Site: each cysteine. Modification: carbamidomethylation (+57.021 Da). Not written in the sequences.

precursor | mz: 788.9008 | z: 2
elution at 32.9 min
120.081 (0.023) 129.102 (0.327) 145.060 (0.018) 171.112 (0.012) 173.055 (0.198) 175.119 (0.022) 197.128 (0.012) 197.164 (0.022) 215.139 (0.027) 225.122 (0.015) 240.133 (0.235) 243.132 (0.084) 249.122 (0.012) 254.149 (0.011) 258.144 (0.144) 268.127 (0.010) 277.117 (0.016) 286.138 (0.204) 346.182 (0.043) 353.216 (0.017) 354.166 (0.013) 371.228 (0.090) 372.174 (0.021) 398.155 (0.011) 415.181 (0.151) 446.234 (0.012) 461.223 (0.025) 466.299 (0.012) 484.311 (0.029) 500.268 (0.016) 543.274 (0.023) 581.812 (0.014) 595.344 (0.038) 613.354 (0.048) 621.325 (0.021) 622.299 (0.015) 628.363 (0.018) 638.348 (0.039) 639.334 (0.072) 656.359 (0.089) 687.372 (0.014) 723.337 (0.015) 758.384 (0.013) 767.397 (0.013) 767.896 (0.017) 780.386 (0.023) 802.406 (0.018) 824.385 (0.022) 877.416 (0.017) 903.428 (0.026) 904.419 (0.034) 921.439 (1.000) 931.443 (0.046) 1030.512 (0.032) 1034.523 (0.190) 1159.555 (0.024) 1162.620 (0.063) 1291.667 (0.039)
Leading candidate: [+43.0058]-EIEKIPTTFENGR - very high
Elemental formula: C68H109N19O24; Error: -1.4 ppm; Share of listed intensity explained: 73%; Protein match: Apolipoprotein D (APOD, P05090); Location: 48-60; Organism: Homo sapiens; Observed mass: 1575.787 Da
Peak annotations: {"921.439": "y8", "286.138": "b2", "173.055": "b1", "1034.523": "y9", "415.181": "b3", "258.144": "a2", "371.228": "int. IEK", "656.359": "b5", "243.132": "int. IE", "639.334": "b5-NH3", "1162.620": "y10", "346.182": "y3", "638.348": "b5-H2O", "1291.667": "y11", "904.419": "y8-NH3", "484.311": "int. IEKI", "215.139": "int. IE-CO", "903.428": "y8-H2O", "461.223": "y8++", "780.386": "prec-NH3++", "543.274": "b4", "120.081": "F immonium", "175.119": "y1", "824.385": "y7", "145.060": "a1", "628.363": "a5", "353.216": "int. IEK-H2O", "277.117": "int. FE", "723.337": "y6", "225.122": "int. IE-H2O", "581.812": "y10++", "249.122": "int. TF", "268.127": "b2-H2O"}

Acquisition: Material from Homo sapiens was analysed. Sample conditions: material: urine; clinical group: healthy; extract: protein fraction (ultrafiltration retentate, digested); fraction: fraction 3-5; method: LC-MS/MS, Q Exactive. Method used for fragmentation: HCD.